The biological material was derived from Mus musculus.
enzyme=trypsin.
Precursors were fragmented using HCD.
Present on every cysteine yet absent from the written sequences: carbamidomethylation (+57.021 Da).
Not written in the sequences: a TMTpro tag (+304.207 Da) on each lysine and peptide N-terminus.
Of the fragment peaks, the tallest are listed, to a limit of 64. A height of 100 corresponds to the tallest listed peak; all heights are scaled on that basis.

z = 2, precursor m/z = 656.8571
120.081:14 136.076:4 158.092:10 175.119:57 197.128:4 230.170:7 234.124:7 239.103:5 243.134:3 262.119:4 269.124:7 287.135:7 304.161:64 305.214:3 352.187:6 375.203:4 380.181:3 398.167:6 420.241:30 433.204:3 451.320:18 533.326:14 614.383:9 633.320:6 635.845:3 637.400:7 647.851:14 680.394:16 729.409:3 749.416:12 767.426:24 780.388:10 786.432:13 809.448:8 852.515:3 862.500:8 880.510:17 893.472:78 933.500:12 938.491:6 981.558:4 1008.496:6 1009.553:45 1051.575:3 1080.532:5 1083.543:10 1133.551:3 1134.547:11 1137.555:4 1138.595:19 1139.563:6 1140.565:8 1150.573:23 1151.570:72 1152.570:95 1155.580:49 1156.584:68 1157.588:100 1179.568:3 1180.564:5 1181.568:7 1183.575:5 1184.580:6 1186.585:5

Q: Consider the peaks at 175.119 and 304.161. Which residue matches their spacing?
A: A difference of 129.042 is observed; it matches glutamate (E), residue mass 129.043.

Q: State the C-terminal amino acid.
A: The residue is arginine (R).

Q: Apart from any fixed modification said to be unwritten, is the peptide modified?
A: Nope.

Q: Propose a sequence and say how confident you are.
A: DIFSLEER (99%)

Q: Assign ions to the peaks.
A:
  120.081 Imm-F
  158.092 y1-17
  175.119 y1
  243.134 internal-LE
  287.135 y2-17
  304.161 y2
  305.214 cleaved tag
  420.241 b1
  433.204 y3
  533.326 b2
  633.320 y5
  647.851 p-18^2
  680.394 b3
  749.416 b4-18
  767.426 b4
  780.388 y6
  852.515 a5
  862.500 b5-18
  880.510 b5
  893.472 y7
  981.558 a6
  1009.553 b6
  1138.595 b7

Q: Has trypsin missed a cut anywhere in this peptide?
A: Count: 0.

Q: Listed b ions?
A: b1, b2, b3, b4, b5, b6 and b7.